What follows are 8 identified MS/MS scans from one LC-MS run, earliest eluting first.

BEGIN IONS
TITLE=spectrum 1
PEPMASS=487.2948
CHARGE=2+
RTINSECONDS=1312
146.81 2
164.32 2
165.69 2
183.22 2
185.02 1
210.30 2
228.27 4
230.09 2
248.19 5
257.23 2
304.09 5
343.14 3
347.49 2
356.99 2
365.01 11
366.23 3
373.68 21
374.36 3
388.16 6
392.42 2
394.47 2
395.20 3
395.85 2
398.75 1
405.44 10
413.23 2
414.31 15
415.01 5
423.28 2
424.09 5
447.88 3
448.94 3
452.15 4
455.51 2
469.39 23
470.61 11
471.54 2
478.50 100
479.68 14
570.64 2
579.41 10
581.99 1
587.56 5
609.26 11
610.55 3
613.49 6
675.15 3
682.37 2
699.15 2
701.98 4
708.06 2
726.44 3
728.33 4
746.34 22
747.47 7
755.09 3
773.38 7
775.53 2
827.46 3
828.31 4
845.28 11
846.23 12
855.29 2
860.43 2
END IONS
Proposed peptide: KVHTIFTK, probability 99%
PTMs: none
Molecular formula: C46H76N12O11
Theoretical neutral mass: 972.5757 Da
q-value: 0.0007
Order not shown by the fragments: T4-I5, T7-K8
Annotated peaks: y2 at 248.19; y3 at 395.20; y5 at 609.26; y6 at 746.34; y6^2 at 373.68; y7 at 845.28; y7^2 at 423.28; b2 at 228.27; b3 at 365.01; b5 at 579.41; b6 at 726.44; y6-18 at 728.33; y7-17 at 828.31; b7^2 or y7-18^2 at 414.31; precursor-18^2 at 478.50; y6 M+1 at 747.47

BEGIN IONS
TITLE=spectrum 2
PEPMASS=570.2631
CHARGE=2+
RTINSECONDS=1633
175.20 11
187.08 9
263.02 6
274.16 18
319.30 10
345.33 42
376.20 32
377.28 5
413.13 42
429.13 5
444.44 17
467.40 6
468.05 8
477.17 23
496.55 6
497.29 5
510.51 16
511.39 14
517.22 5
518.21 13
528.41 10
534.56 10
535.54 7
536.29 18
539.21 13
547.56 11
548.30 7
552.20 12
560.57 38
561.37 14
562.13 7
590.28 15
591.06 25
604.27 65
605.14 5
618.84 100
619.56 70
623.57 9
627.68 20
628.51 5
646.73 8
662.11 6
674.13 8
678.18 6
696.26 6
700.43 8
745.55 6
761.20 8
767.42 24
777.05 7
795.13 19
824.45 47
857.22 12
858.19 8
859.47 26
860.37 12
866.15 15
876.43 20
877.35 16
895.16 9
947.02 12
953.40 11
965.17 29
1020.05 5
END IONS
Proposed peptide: ADEGYC(cam)VAVR, probability 99%
PTMs: carbamidomethylation on C6
Molecular formula: C47H74N14O17S
Theoretical neutral mass: 1138.5077 Da
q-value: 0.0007
Order not shown by the fragments: A1-D2
Annotated peaks: y1 at 175.20; y2 at 274.16; y3 at 345.33; y4 at 444.44; y5 at 604.27; y6 at 767.42; y7 at 824.45; y7^2 at 413.13; y8 at 953.40; y8^2 at 477.17; b2 at 187.08; b5 at 536.29; b6 at 696.26; b7 at 795.13; b8 at 866.15; b5-18 at 518.21; b6-18 at 678.18; y5 M+1 at 605.14

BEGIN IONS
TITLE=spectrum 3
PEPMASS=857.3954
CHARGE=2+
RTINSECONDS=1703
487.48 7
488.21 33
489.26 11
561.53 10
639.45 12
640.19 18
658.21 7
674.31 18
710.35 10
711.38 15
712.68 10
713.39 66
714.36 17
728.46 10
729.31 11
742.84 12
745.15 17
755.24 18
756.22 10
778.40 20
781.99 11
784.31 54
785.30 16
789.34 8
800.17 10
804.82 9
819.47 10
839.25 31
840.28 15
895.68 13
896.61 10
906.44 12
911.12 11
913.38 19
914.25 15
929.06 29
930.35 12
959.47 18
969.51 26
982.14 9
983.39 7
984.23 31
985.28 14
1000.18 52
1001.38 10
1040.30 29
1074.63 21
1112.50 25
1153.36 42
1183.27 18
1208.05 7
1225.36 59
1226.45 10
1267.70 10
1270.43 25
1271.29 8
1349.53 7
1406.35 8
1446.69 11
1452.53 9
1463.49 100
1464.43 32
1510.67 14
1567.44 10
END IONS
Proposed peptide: HIGGC(cam)DDTLALNNEGK, probability 99%
PTMs: carbamidomethylation on C5
Molecular formula: C69H112N22O27S
Theoretical neutral mass: 1712.7788 Da
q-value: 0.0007
Protein match: Glutaredoxin-C6 (GRXC6, P55142)
Location: 76-91
Order not shown by the fragments: C5-D6, T8-L9, N13-E14
Annotated peaks: y6 at 674.31; y7 at 745.15; y9 at 959.47; y10 at 1074.63; y12 at 1349.53; y13 at 1406.35; y14 at 1463.49; y15^2 at 789.34; b6 at 640.19; b7 at 755.24; b9 at 969.51; b10 at 1040.30; b11 at 1153.36; b12 at 1267.70; b14 at 1510.67; b15 at 1567.44; b15^2 at 784.31; b7 M+1 at 756.22; y14 M+1 at 1464.43

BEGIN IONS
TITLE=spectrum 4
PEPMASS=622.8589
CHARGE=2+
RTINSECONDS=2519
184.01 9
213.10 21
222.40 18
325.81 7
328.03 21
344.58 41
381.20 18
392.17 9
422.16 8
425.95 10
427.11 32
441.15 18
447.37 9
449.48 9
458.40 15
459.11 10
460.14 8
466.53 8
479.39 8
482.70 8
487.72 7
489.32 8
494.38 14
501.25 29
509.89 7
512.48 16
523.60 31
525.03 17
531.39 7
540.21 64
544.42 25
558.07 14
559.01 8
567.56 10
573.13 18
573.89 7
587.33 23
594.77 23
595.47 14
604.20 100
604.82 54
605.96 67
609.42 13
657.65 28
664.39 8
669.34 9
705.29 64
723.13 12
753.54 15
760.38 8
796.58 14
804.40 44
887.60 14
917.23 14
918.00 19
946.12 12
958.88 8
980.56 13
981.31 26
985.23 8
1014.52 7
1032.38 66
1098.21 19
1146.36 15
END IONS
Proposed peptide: VIDLVSSADVVK, probability 99%
PTMs: none
Molecular formula: C55H97N13O19
Theoretical neutral mass: 1243.7024 Da
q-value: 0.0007
Protein match: Small ribosomal subunit protein uS10 (RPS20, P35686)
Location: 97-108
Order not shown by the fragments: A8-K12
Annotated peaks: y5 at 531.39; y7 at 705.29; y8 at 804.40; y9 at 917.23; y9^2 at 459.11; y10 at 1032.38; y11^2 at 573.13; b2 at 213.10; b3 at 328.03; b4 at 441.15; b5 at 540.21; y10-18 at 1014.52; b10-18 at 981.31

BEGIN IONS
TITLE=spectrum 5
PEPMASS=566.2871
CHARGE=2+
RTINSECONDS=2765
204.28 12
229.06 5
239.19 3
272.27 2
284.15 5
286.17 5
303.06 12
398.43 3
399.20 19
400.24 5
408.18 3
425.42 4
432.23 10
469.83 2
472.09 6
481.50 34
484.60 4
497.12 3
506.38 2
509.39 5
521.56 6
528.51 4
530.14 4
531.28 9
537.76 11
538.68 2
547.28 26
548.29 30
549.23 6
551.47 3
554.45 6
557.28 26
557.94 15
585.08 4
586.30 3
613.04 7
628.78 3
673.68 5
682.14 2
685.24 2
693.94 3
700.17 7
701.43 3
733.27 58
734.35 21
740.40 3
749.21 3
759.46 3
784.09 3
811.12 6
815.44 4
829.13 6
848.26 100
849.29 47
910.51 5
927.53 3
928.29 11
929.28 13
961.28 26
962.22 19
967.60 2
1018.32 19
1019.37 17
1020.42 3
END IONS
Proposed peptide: LGIDWDEVGK, probability 99%
PTMs: none
Molecular formula: C51H78N12O17
Theoretical neutral mass: 1130.5608 Da
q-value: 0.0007
Order not shown by the fragments: G9-K10
Annotated peaks: y2 at 204.28; y3 at 303.06; y4 at 432.23; y5 at 547.28; y6 at 733.27; y7 at 848.26; y8 at 961.28; y8^2 at 481.50; y9 at 1018.32; b3 at 284.15; b4 at 399.20; b5 at 585.08; b6 at 700.17; b7 at 829.13; b8 at 928.29; y3-17 at 286.17; y5-17 at 530.14; b6-18 at 682.14; precursor-18^2 at 557.28; b4 M+1 at 400.24; y6 M+1 at 734.35; y7 M+1 at 849.29; y8 M+1 at 962.22

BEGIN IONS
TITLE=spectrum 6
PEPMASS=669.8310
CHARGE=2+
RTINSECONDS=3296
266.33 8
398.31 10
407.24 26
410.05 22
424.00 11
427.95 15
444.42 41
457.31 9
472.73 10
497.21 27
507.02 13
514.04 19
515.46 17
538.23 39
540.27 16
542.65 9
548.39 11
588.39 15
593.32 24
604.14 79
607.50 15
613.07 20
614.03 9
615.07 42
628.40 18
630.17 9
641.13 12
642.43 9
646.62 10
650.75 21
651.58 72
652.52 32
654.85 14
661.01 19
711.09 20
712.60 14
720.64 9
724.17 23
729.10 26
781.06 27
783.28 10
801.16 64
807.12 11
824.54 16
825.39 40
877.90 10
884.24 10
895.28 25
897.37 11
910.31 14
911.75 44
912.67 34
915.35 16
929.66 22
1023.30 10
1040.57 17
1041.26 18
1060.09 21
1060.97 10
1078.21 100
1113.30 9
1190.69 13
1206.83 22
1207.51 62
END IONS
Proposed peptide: LIAESTWNYEI, probability 99%
PTMs: none
Molecular formula: C62H91N13O20
Theoretical neutral mass: 1337.6503 Da
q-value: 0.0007
Protein match: Outer envelope pore protein 24, chloroplastic (OEP24, Q75IQ4)
Location: 214-224
Order not shown by the fragments: L1-A3, E4-S5
Annotated peaks: y3 at 424.00; y4 at 538.23; y5 at 724.17; y6 at 825.39; y8 at 1041.26; b5 at 514.04; b6 at 615.07; b7 at 801.16; b8 at 915.35; b9 at 1078.21; b10 at 1207.51; y7-17 at 895.28; y8-18 at 1023.30; b7-18 at 783.28; b8-18 at 897.37; precursor-18^2 at 661.01

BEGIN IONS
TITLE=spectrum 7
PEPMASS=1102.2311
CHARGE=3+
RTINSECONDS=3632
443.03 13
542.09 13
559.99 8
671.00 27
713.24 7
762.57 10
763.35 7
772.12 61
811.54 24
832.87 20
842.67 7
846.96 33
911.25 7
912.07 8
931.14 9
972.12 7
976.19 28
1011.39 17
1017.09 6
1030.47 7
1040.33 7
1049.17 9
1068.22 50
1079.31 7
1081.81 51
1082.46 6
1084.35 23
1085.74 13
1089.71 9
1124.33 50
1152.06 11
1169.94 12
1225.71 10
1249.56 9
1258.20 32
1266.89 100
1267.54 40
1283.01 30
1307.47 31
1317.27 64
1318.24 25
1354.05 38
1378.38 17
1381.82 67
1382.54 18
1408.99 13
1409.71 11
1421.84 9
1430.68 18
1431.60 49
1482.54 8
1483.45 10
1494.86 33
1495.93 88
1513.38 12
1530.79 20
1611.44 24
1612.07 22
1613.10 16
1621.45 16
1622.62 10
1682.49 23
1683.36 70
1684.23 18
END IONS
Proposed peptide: (ac)-ATVEVETPTTVLAEEAPVEATPAAAAAEVEAPK, probability 90%
PTMs: acetylation on the N-terminus
Molecular formula: C144H234N34O54
Theoretical neutral mass: 3303.6610 Da
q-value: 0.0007
Protein match: Os09g0484200 protein (Os09g0484200, Q0J0T7)
Location: 2-34
Order not shown by the fragments: A1-E4, P8-V11, E19-A20, P22-K33
Annotated peaks: y12 at 1124.33; y15^2 at 713.24; y16^2 at 762.57; y17 at 1621.45; y17^2 at 811.54; y18^2 at 846.96; y19^2 at 911.25; y20^2 at 976.19; y21^2 at 1011.39; y22^2 at 1068.22; y26^2 at 1266.89; y28^2 at 1382.54; y29^2 at 1431.60; b4 at 443.03; b5 at 542.09; b6 at 671.00; b7 at 772.12; b14 at 1483.45; b16 at 1683.36; b16^2 at 842.67; b20^2 at 1040.33; b18-18^2 at 931.14; b21-18^2 at 1081.81; b27^2 or y27^2 at 1317.27; y30^2 or b30^2 at 1495.93; y17 M+1 at 1622.62; b16 M+1 at 1684.23

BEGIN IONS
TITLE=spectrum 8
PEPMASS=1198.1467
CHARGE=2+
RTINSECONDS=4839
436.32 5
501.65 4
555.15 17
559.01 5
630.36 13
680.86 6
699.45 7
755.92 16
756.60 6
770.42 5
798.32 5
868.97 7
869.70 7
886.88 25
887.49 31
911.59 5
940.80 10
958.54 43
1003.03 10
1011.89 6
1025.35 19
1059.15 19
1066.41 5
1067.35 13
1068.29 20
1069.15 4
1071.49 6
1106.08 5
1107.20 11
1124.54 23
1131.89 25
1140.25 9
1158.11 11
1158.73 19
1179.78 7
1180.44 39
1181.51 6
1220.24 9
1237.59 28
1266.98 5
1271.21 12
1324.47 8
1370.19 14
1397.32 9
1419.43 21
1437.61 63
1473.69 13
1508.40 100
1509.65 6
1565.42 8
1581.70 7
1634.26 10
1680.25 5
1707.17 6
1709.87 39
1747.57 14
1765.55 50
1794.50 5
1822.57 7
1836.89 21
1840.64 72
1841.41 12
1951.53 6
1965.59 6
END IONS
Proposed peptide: AINQQPPFEVLSLAGSIADALQI, probability 99%
PTMs: none
Molecular formula: C108H175N27O34
Theoretical neutral mass: 2394.2795 Da
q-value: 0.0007
Protein match: Ribose-phosphate pyrophosphokinase 4 (Os02g0714600, Q6ZFT5)
Location: 303-325
Order not shown by the fragments: A1-Q5, P6-E9, G15-I17, D19-I23
Annotated peaks: y5 at 559.01; y6 at 630.36; y9 at 887.49; y10 at 958.54; y11 at 1071.49; y12 at 1158.73; y18 at 1840.64; b5 at 555.15; b9 at 1025.35; b10 at 1124.54; b11 at 1237.59; b12 at 1324.47; b13 at 1437.61; b18 at 1836.89

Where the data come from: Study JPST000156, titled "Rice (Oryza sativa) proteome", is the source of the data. Source organism: Oryza sativa. Sample details: material: undifferentiated cultured cells; extract: tryptic digest; fraction: SCX flow-through. The digesting enzyme was trypsin. Spectra were recorded on LTQ Orbitrap using CID fragmentation. Fragment masses are of low resolution, good to about 0.5 m/z.